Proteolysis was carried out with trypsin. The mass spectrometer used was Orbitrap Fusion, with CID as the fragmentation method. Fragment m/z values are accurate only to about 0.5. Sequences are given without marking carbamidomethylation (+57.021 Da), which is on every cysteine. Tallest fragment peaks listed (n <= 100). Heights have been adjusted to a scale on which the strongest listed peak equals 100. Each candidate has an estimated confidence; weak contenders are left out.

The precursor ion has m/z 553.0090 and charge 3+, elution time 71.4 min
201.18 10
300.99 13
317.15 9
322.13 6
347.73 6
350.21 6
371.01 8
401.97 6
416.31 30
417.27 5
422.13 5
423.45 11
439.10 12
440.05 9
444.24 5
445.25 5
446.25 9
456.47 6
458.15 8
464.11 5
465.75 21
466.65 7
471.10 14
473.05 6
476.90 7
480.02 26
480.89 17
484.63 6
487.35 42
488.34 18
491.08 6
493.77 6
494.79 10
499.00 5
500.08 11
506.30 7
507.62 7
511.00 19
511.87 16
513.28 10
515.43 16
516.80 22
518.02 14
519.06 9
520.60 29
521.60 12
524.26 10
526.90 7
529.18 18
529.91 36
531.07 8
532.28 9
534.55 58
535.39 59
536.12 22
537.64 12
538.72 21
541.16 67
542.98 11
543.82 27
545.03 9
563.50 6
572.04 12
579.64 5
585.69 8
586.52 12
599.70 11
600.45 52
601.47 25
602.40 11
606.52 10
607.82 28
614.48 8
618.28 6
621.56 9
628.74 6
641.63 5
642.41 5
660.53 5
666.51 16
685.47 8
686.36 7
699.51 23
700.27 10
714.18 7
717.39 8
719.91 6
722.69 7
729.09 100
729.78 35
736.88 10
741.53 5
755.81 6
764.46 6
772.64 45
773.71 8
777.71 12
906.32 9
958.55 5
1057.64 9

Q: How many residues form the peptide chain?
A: Residue count: 17.

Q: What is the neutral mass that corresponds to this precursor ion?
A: 1656.005 Da, from (m/z − 1.00728) × 3.

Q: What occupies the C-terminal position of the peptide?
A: K = lysine.

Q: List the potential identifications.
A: LSSGVSAKDIVLAVIGK
How sure: secure, 99%

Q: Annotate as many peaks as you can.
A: 201.18 b2+, 317.15 y3+, 416.31 y4+, 417.27 y4+ isotope, 423.45 b9++, 444.24 b5+, 480.02 b10++, 487.35 y5+, 488.34 y5+ isotope, 513.28 b6-H2O+, 529.18 b11++, 600.45 y6+, 601.47 y6+ isotope, 621.56 b13++, 685.47 y14++, 699.51 y7+, 729.09 y15++, 772.64 y16++, 958.55 b10+, 1057.64 b11+

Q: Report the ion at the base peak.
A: Assignment for m/z 729.09: y15++, i.e. the last 15 residues (SGVSAKDIVLAVIGK), charge 2+.

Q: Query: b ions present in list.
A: b2, b5, b9, b10, b11 and b13.

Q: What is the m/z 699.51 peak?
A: m/z 699.51 is assigned as y7+, that is, the last 7 residues (VLAVIGK), charge 1+.

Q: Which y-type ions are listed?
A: y3, y4, y5, y6, y7, y14, y15 and y16.